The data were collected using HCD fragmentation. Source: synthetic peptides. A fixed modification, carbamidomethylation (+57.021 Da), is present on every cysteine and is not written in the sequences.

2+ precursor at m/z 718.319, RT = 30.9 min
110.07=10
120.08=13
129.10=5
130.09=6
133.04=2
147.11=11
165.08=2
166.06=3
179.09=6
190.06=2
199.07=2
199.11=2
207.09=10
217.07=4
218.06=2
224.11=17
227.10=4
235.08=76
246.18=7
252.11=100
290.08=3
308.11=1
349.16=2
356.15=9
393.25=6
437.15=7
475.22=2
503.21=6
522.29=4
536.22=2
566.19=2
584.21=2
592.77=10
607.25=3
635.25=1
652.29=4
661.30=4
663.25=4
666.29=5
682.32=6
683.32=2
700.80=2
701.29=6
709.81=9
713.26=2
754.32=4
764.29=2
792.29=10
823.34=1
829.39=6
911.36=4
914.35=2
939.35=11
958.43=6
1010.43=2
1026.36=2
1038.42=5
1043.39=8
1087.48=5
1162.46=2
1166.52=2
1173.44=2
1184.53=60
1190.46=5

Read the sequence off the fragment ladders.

The neutral mass calculated from the precursor m/z 718.319 and charge 2+ is 1434.623 Da.

Stepping through the y ions from the C-terminus, beginning from water plus a proton (19.018):
y1 147.11: +128.09 = K
y2 246.18: +99.07 = V
y3 393.25: +147.07 = F
y4 522.29: +129.04 = E
y5 682.32: +160.03 = C(+57.02)
y6 829.39: +147.07 = F
y7 958.43: +129.04 = E
y8 1087.48: +129.05 = E
y9 1184.53: +97.05 = P
Delta mass, final y ion to intact peptide (MH+): 251.10 = maybe H + N; order not shown

Beginning at a proton (1.007), read the b ions from the N-terminus:
b2 252.11: +251.10 = maybe H + N; order not shown
b3 349.16: +97.05 = P
b5 607.25: +258.09 = maybe E + E
b6 754.32: +147.07 = F
b7 914.35: +160.03 = C(+57.02)
b8 1043.39: +129.04 = E
b9 1190.46: +147.07 = F
From the last b ion to the whole peptide (MH+ - H2O): 227.16 = maybe K + V; order not shown

Partial sequence: <gap 251.10>PEEFCEFVK.

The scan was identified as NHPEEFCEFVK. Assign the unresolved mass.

251.10 Da is NH, whose residues add up to 251.102.
The whole peptide comes to 1434.624 Da, against 1434.623 measured.

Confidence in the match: near certain
Peaks accounted for: immonium H (110.07); immonium F (120.08); y1-H2O (129.10); y1-NH3 (130.09); immonium C(cam) (133.04); y1 (147.11); int PE-CO (199.11); a2 (224.11); int PE (227.10); b2-NH3 (235.08); y2 (246.18); b2 (252.11); int CE (290.08); int FC (308.11); b3 (349.16); int PEE (356.15); y3 (393.25); int EFC (437.15); int PEEF (503.21); y4 (522.29); int CEFV (536.22); int EEFC (566.19); y9²⁺ (592.77); b5 (607.25); y10-H2O²⁺ (652.29); y10²⁺ (661.30); int PEEFC (663.25); y5 (682.32); prec-NH3²⁺ (709.81); b6 (754.32); int PEEFCE (792.29); y6 (829.39); b7 (914.35); y7 (958.43); b8-NH3 (1026.36); b8 (1043.39); y8 (1087.48); a9 (1162.46); y9-H2O (1166.52); b9-NH3 (1173.44); y9 (1184.53); b9 (1190.46)